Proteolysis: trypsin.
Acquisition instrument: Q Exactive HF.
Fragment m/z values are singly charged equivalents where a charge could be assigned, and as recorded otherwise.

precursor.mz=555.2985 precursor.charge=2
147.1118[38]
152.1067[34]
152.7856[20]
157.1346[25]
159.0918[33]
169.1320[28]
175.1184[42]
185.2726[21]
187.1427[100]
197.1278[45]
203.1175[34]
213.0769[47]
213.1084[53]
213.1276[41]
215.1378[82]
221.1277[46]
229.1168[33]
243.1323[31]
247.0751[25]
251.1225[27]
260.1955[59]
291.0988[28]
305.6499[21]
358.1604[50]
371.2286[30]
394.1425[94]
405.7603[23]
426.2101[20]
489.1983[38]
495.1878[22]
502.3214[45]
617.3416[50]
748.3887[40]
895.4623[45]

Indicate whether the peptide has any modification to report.
No modification to report.

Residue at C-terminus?
K (lysine).

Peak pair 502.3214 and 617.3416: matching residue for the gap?
The distance between the peaks is 115.0202, which fits the residue mass of aspartate (D), 115.0269.

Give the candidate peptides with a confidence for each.
LTFMDLELK
Estimated confidence: 0.99

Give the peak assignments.
m/z 147.11: y1
m/z 187.14: a2
m/z 197.13: b2-18
m/z 215.14: b2
m/z 260.20: y2
m/z 358.16: DLE internal
m/z 371.23: y3-18
m/z 394.14: FMD internal
m/z 489.20: MDLE internal
m/z 495.19: TFMD internal
m/z 502.32: y4
m/z 617.34: y5
m/z 748.39: y6
m/z 895.46: y7

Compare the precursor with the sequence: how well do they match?
The expected m/z is 555.2992, making the error -1.2 ppm.

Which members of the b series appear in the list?
b2.